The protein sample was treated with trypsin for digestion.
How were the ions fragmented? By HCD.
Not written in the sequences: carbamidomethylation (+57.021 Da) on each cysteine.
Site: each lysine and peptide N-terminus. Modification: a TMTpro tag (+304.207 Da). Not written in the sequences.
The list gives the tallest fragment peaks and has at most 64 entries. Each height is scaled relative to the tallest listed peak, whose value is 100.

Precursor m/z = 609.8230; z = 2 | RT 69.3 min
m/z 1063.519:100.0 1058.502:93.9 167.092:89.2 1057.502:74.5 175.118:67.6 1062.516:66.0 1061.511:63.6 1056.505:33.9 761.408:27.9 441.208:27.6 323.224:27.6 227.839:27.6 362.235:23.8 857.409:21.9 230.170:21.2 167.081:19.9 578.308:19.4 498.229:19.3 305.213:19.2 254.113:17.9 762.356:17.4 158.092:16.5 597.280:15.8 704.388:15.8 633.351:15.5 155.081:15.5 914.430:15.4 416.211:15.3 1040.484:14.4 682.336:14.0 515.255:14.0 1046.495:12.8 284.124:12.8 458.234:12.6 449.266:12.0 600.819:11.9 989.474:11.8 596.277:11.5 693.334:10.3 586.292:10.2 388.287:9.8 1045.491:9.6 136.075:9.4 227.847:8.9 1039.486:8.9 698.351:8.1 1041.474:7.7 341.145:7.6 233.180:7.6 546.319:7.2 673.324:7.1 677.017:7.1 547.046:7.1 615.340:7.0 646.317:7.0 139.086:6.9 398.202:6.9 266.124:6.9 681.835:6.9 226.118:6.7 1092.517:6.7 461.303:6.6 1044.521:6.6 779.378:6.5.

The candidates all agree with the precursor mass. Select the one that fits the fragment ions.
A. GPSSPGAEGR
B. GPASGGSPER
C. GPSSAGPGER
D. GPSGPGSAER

Final answer: C, GPSSAGPGER.

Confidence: very high
Ions assigned: 175.12: y1, 458.23: y4, 515.26: y5, 586.29: y6, 673.32: y7, 857.41: y9, 362.24: b1, 546.32: b3, 633.35: b4, 704.39: b5, 761.41: b6, 1044.52: b9, 158.09: y1-NH3, 441.21: y4-NH3, 498.23: y5-NH3, 615.34: b4-H2O, 600.82: prec-H2O²⁺, 226.12: internal-AGP, 284.12: internal-PGE, 341.15: internal-GPGE, 305.21: whole tag